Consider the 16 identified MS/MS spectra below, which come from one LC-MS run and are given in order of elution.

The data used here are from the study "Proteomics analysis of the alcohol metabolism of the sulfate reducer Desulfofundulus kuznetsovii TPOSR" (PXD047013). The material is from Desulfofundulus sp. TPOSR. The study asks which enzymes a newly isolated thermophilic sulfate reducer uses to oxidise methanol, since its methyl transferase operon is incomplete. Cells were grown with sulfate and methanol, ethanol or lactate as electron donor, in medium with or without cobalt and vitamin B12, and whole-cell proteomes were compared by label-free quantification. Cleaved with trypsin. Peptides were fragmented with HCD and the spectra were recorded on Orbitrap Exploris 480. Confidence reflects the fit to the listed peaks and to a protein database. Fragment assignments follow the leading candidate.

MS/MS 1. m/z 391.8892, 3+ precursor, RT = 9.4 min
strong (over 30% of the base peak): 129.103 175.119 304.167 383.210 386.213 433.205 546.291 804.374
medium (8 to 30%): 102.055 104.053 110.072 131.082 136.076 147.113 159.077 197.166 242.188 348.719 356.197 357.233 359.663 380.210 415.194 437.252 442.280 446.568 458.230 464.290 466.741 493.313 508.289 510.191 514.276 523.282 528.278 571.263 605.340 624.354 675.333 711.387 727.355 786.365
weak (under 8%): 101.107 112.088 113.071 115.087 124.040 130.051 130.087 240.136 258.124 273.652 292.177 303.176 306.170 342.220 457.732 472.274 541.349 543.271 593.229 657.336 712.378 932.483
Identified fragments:
175.119: y1
304.167: y2
433.205: y3
546.291: y4
273.652: y4 2+
675.333: y5
804.374: y6
932.483: y7
466.741: y7 2+
523.282: y8 2+
242.188: b2
415.194: y3-H2O
528.278: y4-H2O
786.365: y6-H2O
457.732: y7-H2O 2+
458.230: y7-NH3 2+
514.276: y8-H2O 2+
306.170: b5-NH3 2+
101.107: a1
386.213: precursor-NH3 3+
102.055: imm(E)
112.088: imm(R-NH3)
Potential peptides:
* KIKEELEER [99%]
Intensity explained: 48%

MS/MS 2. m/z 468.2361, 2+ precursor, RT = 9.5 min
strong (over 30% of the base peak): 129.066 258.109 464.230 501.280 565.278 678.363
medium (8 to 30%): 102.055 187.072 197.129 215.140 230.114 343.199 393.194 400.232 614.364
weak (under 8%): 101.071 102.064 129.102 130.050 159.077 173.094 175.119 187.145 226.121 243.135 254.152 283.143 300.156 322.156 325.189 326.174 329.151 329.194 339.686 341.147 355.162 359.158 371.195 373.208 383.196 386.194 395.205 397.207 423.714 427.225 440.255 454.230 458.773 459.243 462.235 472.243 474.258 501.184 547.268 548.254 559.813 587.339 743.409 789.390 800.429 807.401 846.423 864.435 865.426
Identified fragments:
175.119: y1
464.230: y4
215.140: b2
343.199: b3
472.243: b4
197.129: b2-H2O
325.189: b3-H2O
326.174: b3-NH3
454.230: b4-H2O
187.145: a2
101.071: imm(Q)
102.055: imm(E)
Potential peptides:
* TLQESAMR [85%]
* other [15%]
Intensity explained: 19%

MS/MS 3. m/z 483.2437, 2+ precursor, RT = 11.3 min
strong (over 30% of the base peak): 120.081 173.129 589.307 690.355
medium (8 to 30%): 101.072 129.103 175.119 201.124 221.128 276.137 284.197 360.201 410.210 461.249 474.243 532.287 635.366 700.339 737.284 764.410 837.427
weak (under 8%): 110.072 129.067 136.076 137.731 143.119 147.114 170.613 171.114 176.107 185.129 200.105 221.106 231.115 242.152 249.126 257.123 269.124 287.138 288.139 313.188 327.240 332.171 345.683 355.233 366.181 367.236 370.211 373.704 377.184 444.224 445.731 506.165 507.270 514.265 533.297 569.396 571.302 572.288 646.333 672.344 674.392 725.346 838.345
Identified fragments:
175.119: y1
360.201: y3
461.249: y4
532.287: y5
589.307: y6
690.355: y7
345.683: y7 2+
837.427: y8
129.067: b2
276.137: b3
377.184: b4
444.224: y4-NH3
571.302: y6-H2O
572.288: y6-NH3
672.344: y7-H2O
410.210: y8-H2O 2+
445.731: y9-H2O 2+
101.072: a2
474.243: precursor-H2O 2+
221.128: int. FT-CO
231.115: int. FT-H2O
249.126: int. FT
269.124: int. TGQ-H2O
287.138: int. TGQ
120.081: imm(F)
Potential peptides:
* GAFTGATGQR [99%]
Intensity explained: 65%

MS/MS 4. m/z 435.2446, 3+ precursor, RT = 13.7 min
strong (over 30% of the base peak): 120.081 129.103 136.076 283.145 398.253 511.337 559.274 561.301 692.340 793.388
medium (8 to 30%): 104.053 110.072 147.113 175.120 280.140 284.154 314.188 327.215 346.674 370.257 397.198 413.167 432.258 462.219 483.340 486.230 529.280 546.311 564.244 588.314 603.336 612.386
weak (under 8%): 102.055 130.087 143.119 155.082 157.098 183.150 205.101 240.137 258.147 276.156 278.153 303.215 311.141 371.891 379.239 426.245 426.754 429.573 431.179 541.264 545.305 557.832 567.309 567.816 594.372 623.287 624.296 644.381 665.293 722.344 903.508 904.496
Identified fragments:
147.113: y1
303.215: y2
432.258: y3
561.301: y4
692.340: y5
346.674: y5 2+
793.388: y6
397.198: y6 2+
327.215: b3
398.253: b4
511.337: b5
612.386: b6
129.103: y1-H2O
130.087: y1-NH3
594.372: b6-H2O
370.257: a4
483.340: a5
429.573: precursor-NH3 3+
102.055: imm(E)
104.053: imm(M)
Potential peptides:
* RGIAITMEERK [99%]
Intensity explained: 42%

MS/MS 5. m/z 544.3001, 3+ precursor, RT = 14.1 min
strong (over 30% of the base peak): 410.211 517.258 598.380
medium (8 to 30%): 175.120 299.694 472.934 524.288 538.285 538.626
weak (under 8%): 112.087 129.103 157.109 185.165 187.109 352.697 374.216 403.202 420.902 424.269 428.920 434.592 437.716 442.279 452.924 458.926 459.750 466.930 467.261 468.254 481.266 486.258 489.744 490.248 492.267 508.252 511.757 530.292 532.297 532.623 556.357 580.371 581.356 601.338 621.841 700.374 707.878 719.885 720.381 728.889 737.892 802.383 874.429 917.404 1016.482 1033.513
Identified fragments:
175.120: y1
598.380: y5
299.694: y5 2+
434.592: y10 3+
472.934: y11 3+
403.202: b6 2+
1033.513: b8
517.258: b8 2+
728.889: b12 2+
157.109: y1-H2O
581.356: y5-NH3
1016.482: b8-NH3
508.252: b8-H2O 2+
719.885: b12-H2O 2+
720.381: b12-NH3 2+
187.109: a2
538.626: precursor-NH3 3+
424.269: int. PVAR
112.087: imm(R-NH3)
Potential peptides:
* VDDRYRLDPVARR [90%]
Intensity explained: 64%

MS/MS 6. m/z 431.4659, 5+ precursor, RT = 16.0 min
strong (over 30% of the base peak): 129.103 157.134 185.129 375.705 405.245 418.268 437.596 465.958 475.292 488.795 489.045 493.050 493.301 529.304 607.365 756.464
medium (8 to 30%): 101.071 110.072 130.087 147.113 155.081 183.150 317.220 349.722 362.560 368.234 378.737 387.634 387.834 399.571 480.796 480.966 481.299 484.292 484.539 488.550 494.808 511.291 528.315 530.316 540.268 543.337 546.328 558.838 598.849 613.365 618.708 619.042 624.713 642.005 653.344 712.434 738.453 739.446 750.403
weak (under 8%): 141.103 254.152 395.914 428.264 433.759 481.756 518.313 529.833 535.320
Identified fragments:
147.113: y1
317.220: y3
418.268: y4
546.328: y5
756.464: y7
378.737: y7 2+
511.291: y9 2+
624.713: y17 3+
185.129: b2
129.103: y1-H2O
130.087: y1-NH3
528.315: y5-H2O
529.304: y5-NH3
738.453: y7-H2O
433.759: y8-H2O 2+
157.134: a2
254.152: int. PGV
101.071: imm(Q)
110.072: imm(H)
Potential peptides:
* IAPGVITRKPVHQPLQTGLK [90%]
Intensity explained: 34%

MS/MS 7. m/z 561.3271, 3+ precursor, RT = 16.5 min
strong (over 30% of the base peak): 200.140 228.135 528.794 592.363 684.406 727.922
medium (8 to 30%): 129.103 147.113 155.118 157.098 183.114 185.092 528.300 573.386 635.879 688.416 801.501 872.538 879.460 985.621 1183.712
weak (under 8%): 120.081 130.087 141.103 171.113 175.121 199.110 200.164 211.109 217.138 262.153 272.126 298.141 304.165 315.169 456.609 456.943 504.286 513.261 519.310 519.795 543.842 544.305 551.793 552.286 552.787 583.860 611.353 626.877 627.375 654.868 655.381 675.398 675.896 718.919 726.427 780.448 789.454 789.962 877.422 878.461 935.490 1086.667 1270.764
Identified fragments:
147.113: y1
573.386: y5
688.416: y6
801.501: y7
872.538: y8
985.621: y9
1086.667: y10
543.842: y10 2+
1183.712: y11
592.363: y11 2+
1270.764: y12
635.879: y12 2+
684.406: y13 2+
456.609: y13 3+
727.922: y14 2+
228.135: b2
315.169: b3
129.103: y1-H2O
130.087: y1-NH3
626.877: y12-H2O 2+
627.375: y12-NH3 2+
675.398: y13-H2O 2+
675.896: y13-NH3 2+
718.919: y14-H2O 2+
211.109: b2-NH3
298.141: b3-NH3
200.140: a2
157.098: int. SP-CO
171.113: int. PT-CO
185.092: int. SP
199.110: int. PT
272.126: int. SPS
456.943: y13 3+ isotope
Potential peptides:
* NISPSPTLAIDARAKK [99%]
Intensity explained: 72%

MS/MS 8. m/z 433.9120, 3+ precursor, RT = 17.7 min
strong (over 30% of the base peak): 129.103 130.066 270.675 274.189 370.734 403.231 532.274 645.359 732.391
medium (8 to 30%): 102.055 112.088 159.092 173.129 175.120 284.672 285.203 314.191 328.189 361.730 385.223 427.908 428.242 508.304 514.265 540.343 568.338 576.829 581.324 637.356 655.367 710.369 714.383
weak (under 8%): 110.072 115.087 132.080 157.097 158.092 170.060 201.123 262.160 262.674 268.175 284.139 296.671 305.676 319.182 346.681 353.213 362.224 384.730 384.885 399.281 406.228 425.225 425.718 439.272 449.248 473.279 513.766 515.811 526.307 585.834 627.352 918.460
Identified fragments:
175.120: y1
274.189: y2
403.231: y3
532.274: y4
645.359: y5
732.391: y6
285.203: b2
568.338: b4
284.672: b4 2+
655.367: b5
328.189: b5 2+
384.730: b6 2+
449.248: b7 2+
158.092: y1-NH3
385.223: y3-H2O
514.265: y4-H2O
627.352: y5-H2O
714.383: y6-H2O
268.175: b2-NH3
637.356: b5-H2O
319.182: b5-H2O 2+
540.343: a4
427.908: precursor-H2O 3+
173.129: int. SL-CO
201.123: int. SL
284.139: int. PW
102.055: imm(E)
112.088: imm(R-NH3)
159.092: imm(W)
428.242: precursor-H2O 3+ isotope
Potential peptides:
* RKPWSLEEVR [99%]
Intensity explained: 58%

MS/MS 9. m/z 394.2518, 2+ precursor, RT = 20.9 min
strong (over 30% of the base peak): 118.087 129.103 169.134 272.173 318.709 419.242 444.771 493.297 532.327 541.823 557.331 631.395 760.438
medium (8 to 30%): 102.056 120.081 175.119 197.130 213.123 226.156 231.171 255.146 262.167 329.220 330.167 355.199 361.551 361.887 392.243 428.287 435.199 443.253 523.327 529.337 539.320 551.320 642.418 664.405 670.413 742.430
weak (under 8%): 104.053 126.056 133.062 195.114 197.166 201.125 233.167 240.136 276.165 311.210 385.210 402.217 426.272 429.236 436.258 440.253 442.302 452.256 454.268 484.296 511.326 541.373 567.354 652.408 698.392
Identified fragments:
118.087: y1
231.171: y2
329.220: b3
428.287: b4
557.331: b5
670.413: b6
311.210: b3-H2O
539.320: b5-H2O
652.408: b6-H2O
529.337: a5
642.418: a6
102.056: imm(E)
Potential peptides:
* KVTVEIV [95%]
Intensity explained: 20%
Probably mixed in: VPPKEVLFPR, 3+, precursor 394.57. Ions: y1 175.119, b2 197.130, y2 272.173, y3 419.242, y4 532.327, b5 551.320, y5 631.395, y6 760.438

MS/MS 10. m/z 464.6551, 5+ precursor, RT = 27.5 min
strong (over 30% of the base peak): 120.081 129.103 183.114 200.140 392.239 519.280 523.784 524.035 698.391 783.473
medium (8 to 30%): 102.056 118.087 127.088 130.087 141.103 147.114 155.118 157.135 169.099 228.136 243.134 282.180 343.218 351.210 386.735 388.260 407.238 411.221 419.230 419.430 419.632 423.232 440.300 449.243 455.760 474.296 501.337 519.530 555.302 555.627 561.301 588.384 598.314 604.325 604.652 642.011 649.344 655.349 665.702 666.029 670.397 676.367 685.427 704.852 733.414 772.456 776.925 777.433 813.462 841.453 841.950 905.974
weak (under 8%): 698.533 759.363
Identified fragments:
147.114: y1
685.427: y6
343.218: y6 2+
772.456: y7
386.735: y7 2+
776.925: y13 2+
841.453: y14 2+
561.301: y14 3+
905.974: y15 2+
604.325: y15 3+
642.011: y16 3+
665.702: y17 3+
419.230: y18 5+
228.136: b2
129.103: y1-H2O
130.087: y1-NH3
200.140: a2
282.180: int. LPA
102.056: imm(E)
120.081: imm(F)
419.430: y18 5+ isotope
419.632: y18 5+ 2nd isotope
777.433: y13 2+ isotope
841.950: y14 2+ isotope
Potential peptides:
* NLPALEEGERYFKSPEIAKK [90%]
Intensity explained: 44%

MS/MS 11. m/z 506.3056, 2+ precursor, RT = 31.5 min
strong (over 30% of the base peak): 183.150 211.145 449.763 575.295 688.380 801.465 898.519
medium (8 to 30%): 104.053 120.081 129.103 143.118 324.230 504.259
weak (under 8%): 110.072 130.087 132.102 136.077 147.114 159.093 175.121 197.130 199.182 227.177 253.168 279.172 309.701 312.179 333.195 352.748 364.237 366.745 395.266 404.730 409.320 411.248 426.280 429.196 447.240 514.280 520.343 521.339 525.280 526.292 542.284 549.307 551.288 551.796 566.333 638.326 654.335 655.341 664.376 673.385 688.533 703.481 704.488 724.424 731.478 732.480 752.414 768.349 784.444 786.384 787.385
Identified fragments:
147.114: y1
333.195: y2
447.240: y3
504.259: y4
575.295: y5
688.380: y6
801.465: y7
898.519: y8
449.763: y8 2+
211.145: b2
324.230: b3
129.103: y1-H2O
130.087: y1-NH3
784.444: y7-NH3
183.150: a2
199.182: int. LL-CO
227.177: int. LL
395.266: int. PLLA
566.333: int. PLLAGN
159.093: imm(W)
Potential peptides:
* IPLLAGNWK [99%]
Intensity explained: 73%

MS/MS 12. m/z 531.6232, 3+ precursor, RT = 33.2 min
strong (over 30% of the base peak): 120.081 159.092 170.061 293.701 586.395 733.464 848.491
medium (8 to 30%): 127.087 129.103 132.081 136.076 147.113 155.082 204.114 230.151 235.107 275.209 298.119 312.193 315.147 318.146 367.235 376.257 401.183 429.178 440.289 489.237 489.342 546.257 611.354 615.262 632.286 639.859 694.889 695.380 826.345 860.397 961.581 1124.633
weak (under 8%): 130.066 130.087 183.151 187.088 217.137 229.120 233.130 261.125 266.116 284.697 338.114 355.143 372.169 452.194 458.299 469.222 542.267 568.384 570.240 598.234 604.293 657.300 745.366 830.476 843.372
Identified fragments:
147.113: y1
275.209: y2
376.257: y3
489.342: y4
586.395: y5
293.701: y5 2+
733.464: y6
367.235: y6 2+
848.491: y7
961.581: y8
1124.633: y9
611.354: y10 2+
639.859: y11 2+
315.147: b2
372.169: b3
469.222: b4
632.286: b5
745.366: b6
860.397: b7
129.103: y1-H2O
130.087: y1-NH3
568.384: y5-H2O
284.697: y5-H2O 2+
830.476: y7-H2O
694.889: y12-H2O 2+
695.380: y12-NH3 2+
298.119: b2-NH3
355.143: b3-NH3
452.194: b4-NH3
615.262: b5-NH3
843.372: b7-NH3
604.293: a5
127.087: int. GP-CO
155.082: int. GP
229.120: int. LD
230.151: int. TK
233.130: int. PY-CO
261.125: int. PY
312.193: int. PLT
318.146: int. GPY
440.289: int. PLTK
489.237: int. PYLD
120.081: imm(F)
136.076: imm(Y)
159.092: imm(W)
Potential peptides:
* WQGPYLDFPLTKK [99%]
Intensity explained: 80%

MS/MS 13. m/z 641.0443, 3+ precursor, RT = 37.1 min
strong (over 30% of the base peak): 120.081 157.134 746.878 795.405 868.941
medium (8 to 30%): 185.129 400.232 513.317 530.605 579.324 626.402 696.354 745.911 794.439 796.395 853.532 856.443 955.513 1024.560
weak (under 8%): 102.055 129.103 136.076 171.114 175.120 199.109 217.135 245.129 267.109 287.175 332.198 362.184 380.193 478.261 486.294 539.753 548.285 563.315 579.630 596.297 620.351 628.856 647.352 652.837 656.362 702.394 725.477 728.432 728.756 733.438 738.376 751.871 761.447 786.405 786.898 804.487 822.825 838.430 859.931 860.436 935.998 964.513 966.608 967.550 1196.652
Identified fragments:
175.120: y1
400.232: y4
513.317: y5
626.402: y6
725.477: y7
853.532: y9
966.608: y10
856.443: b8
955.513: b9
478.261: b9 2+
563.315: b11 2+
1196.652: b12
761.447: b15 2+
838.430: b8-H2O
102.055: a1
Potential peptides:
* EAVKEADLVIGAVLIPGAR [99%]
Intensity explained: 19%

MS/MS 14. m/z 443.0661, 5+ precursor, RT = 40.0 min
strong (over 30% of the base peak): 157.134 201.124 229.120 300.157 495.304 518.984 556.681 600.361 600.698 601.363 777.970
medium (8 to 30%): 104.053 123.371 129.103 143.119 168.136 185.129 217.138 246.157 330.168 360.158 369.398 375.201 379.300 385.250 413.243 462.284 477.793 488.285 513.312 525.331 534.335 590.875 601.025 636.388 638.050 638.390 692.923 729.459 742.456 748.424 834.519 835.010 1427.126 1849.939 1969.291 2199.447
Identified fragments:
246.157: y2
375.201: y3
488.285: y4
601.363: y5
729.459: y6
692.923: y11 2+
462.284: y11 3+
742.456: y12 2+
495.304: y12 3+
777.970: y13 2+
518.984: y13 3+
834.519: y14 2+
556.681: y14 3+
600.361: y15 3+
638.050: y16 3+
185.129: b2
300.157: b3
413.243: b4
157.134: a2
201.124: int. LD-CO
229.120: int. LD
360.158: int. DLM
104.053: imm(M)
600.698: y15 3+ isotope
638.390: y16 3+ isotope
Potential peptides:
* ALDLMLAVLREKEKLLEAR [99%]
Intensity explained: 76%

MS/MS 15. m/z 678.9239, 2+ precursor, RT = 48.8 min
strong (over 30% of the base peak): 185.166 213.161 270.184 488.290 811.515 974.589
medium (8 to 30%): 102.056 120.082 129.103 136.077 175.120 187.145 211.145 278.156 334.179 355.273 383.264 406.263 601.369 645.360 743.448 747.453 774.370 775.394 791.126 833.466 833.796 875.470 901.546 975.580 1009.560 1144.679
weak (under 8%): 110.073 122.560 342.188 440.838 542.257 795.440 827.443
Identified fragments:
278.156: y2
488.290: y4
601.369: y5
811.515: y7
406.263: y7 2+
974.589: y8
1144.679: y10
213.161: b2
270.184: b3
383.264: b4
129.103: y1-H2O
185.166: a2
355.273: a4
211.145: int. PL
334.179: int. GLY
342.188: int. PLM
136.077: imm(Y)
Potential peptides:
* LVGLYPLLPLMK [99%]
Intensity explained: 69%

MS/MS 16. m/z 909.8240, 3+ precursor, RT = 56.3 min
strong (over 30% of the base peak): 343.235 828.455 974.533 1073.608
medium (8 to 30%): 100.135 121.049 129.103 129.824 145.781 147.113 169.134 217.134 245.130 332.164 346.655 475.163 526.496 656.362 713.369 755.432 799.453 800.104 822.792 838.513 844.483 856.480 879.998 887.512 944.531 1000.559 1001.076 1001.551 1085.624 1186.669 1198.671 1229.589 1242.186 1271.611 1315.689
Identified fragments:
147.113: y1
343.235: y3
974.533: y9
1073.608: y10
656.362: b6
755.432: b7
856.480: b8
1229.589: b11
129.103: y1-H2O
Potential peptides:
* GKEELVVTEEDIAQIVSSWTGIPVK [90%]
Intensity explained: 42%